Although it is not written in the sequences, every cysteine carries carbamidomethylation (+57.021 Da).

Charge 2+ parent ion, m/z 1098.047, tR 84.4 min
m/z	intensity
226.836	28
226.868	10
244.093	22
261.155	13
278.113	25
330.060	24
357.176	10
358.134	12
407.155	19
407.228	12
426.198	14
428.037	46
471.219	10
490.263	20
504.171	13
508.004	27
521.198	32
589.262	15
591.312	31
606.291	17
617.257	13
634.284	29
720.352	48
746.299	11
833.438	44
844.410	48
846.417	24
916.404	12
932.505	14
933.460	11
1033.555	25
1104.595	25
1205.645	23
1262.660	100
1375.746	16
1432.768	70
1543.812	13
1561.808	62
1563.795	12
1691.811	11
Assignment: YNENIEGLGTATVIETTQNK (firm)
Modified residues: none
Matched intensity: 71%
Bond coverage: 16 of 19
Order not shown by the fragments: Y1-N2, T17-Q18, N19-K20
Fragment matches: 261.155 y2, 490.263 y4, 591.312 y5, 720.352 y6, 833.438 y7, 932.505 y8, 1033.555 y9, 1104.595 y10, 1205.645 y11, 1262.660 y12, 1375.746 y13, 1432.768 y14, 1561.808 y15, 278.113 b2, 407.155 b3, 521.198 b4, 634.284 b5, 504.171 b4-NH3, 617.257 b5-NH3, 746.299 b6-NH3, 916.404 b8-NH3, 606.291 a5, 244.093 int. NE, 357.176 int. ENI, 358.134 int. NEN, 471.219 int. NENI

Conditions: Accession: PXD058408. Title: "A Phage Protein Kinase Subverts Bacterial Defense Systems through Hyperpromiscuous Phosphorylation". The sample under study is from Escherichia coli. Sample conditions: material: cells. The protein sample was treated with trypsin for digestion. Dissociation method: HCD.